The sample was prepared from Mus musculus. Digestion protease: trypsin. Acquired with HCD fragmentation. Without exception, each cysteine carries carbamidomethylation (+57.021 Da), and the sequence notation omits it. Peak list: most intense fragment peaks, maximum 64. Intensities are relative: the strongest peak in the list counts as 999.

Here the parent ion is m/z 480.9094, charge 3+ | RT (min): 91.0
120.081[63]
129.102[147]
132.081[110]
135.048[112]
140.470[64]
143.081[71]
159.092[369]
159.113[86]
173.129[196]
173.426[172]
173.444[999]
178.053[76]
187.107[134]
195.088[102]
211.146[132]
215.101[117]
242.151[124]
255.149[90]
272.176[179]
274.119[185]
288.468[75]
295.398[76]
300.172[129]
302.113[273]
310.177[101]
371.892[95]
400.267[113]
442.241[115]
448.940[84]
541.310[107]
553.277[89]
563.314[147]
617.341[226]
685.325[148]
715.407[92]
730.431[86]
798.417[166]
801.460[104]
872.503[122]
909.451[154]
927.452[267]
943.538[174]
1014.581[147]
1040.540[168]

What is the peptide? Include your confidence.
VDWLELNETGHK - high

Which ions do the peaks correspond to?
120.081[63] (?)
129.102[147] (y1-H2O)
132.081[110] (?)
135.048[112] (?)
140.470[64] (?)
143.081[71] (?)
159.092[369] (imm(W))
159.113[86] (?)
173.129[196] (?)
173.426[172] (?)
173.444[999] (?)
178.053[76] (?)
187.107[134] (a2)
195.088[102] (?)
211.146[132] (?)
215.101[117] (b2)
242.151[124] (?)
255.149[90] (?)
272.176[179] (?)
274.119[185] (?)
288.468[75] (?)
295.398[76] (?)
300.172[129] (?)
302.113[273] (?)
310.177[101] (?)
371.892[95] (?)
400.267[113] (?)
442.241[115] (y4)
448.940[84] (?)
541.310[107] (?)
553.277[89] (y5-H2O)
563.314[147] (?)
617.341[226] (?)
685.325[148] (y6)
715.407[92] (?)
730.431[86] (?)
798.417[166] (y7)
801.460[104] (?)
872.503[122] (?)
909.451[154] (y8-H2O)
927.452[267] (y8)
943.538[174] (?)
1014.581[147] (?)
1040.540[168] (y9)
Probably co-isolated: VSLQAAAALHGIYK (3+, m/z 481.28): y2 310.177, y5 617.341, y7 801.460, y8 872.503, y9 943.538